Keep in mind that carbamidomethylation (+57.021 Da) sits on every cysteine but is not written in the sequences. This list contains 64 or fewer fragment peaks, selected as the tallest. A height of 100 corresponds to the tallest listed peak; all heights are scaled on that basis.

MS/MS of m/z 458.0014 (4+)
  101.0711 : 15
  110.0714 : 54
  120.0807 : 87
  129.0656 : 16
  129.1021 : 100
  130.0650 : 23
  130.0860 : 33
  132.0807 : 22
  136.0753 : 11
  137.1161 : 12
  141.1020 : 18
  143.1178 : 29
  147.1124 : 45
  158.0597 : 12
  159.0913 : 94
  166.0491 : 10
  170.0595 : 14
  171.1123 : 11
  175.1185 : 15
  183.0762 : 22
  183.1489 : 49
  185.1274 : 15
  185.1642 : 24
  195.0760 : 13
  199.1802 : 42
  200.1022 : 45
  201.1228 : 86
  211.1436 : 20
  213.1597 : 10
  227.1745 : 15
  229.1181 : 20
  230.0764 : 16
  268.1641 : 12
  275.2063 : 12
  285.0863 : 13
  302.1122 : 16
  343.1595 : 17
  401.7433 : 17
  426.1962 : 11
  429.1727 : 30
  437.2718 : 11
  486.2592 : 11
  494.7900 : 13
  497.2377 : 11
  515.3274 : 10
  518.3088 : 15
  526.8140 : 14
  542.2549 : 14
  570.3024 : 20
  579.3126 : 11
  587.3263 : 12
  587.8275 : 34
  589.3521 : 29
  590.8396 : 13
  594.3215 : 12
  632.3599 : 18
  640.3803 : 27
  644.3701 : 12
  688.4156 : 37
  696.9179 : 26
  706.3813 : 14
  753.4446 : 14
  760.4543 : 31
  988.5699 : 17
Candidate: AQNDLIWN[Deamidated]IKDELKK
Confidence: 0.99
Modified residues: deamidation on N8
Molecular formula: C82H133N21O26
Calculated mass: 1827.9731 Da
Explained intensity: 37%
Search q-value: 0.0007
Protein's organism: Homo sapiens
Residues whose order the peaks leave open: A1-Q2, N3-D4, D11-L13
Matched peaks:
129.1021: y1-H2O+
159.0913: Imm-W
147.1124: y1+
200.1022: b2+
587.8275: y9++
130.0860: y1-NH3+
760.4543: y6+
429.1727: b4+
183.0762: b2-NH3+
632.3599: y5+
343.1595: internal-NDL
988.5699: y8+
101.0711: Imm-Q
542.2549: b5+
494.7900: y8++
275.2063: y2+
644.3701: y10++
437.2718: y7++
579.3126: y9-NH3++

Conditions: Organism of origin: Homo sapiens. Sample details: strain: HEK293T; material: nuclear extract pull-down; extract: mononucleosome pull-down, in-gel digest; bait: H2AK119ub1 mononucleosome and unmodified H2A mononucleosome mixed. Cleavage enzyme: trypsin. Instrument: Q Exactive, HCD.